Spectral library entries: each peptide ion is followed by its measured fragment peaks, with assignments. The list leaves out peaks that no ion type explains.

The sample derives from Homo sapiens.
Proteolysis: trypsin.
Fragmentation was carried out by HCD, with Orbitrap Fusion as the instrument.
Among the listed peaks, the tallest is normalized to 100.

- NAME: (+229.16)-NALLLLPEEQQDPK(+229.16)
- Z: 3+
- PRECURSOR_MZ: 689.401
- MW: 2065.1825
#Ion m/z	Intensity	assignment
185.128	2	AL internal
199.107	14	PE-CO internal
211.145	2	LP internal
227.102	22	PE internal
230.169	18	whole tag
237.168	7	y2++
240.097	7	EQ-H2O internal
241.082	2	EE-H2O internal
244.092	2	QD internal
257.125	2	QQ internal
258.108	2	EQ internal
259.090	1	EE internal
338.134	1	PEE-H2O internal
344.211	3	b1
356.144	13	PEE internal
376.274	17	y1
387.254	3	a2
413.732	2	y5-H2O++
415.249	15	b2
473.327	100	y2
484.204	5	PEEQ internal
500.335	3	a3
528.332	34	b3
570.343	2	y3-H2O
588.352	10	y3
600.310	2	y8++
612.261	2	PEEQQ internal
613.421	3	a4
641.415	63	b4
699.385	3	y4-NH3
716.410	5	y4
727.286	2	PEEQQD internal
754.500	59	b5
827.441	3	y5-NH3
839.589	1	a6
844.467	2	y5
867.583	18	b6
973.510	2	y6
1199.597	3	y8
Confidence in the match: confident, 99%